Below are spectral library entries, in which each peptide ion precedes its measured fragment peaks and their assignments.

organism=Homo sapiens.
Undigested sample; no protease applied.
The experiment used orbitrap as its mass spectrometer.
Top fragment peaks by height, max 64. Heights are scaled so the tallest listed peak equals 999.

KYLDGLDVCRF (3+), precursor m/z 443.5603
120.081 540 immonium F
123.042 64
123.081 114
129.103 452
136.076 439 immonium Y
141.103 109
143.118 74
169.087 70
169.134 69
187.108 349 DV-CO internal
197.129 56
215.103 86 DV internal
243.092 163
245.129 66
247.146 52
249.161 71
255.122 54
264.171 57 a2
278.129 235
286.141 105 LDG internal
305.162 114 y2-NH3
309.156 62
317.177 83
325.188 65
326.172 143
327.132 88
331.166 97
377.198 223
387.240 125 b3-H2O
405.251 243 b3
408.169 96 y3-NH3
423.200 117
425.198 754 y3
425.239 81
440.215 98
441.845 112
454.231 70
473.241 160
474.214 69 DVCR internal
474.274 161
492.225 351
497.837 63
516.294 122
520.278 86 b4
524.267 622 y4
534.305 206
544.317 72
549.306 76 a5
559.287 69 b5-H2O
569.259 214
572.312 90
577.300 381 b5
605.379 130
621.284 89 y5-H2O
633.374 165
639.294 999 y5
643.370 71
662.389 55 a6
686.352 64
690.386 75 b6
716.328 108
770.424 96
787.450 700
805.410 84 b7
How sure: 99%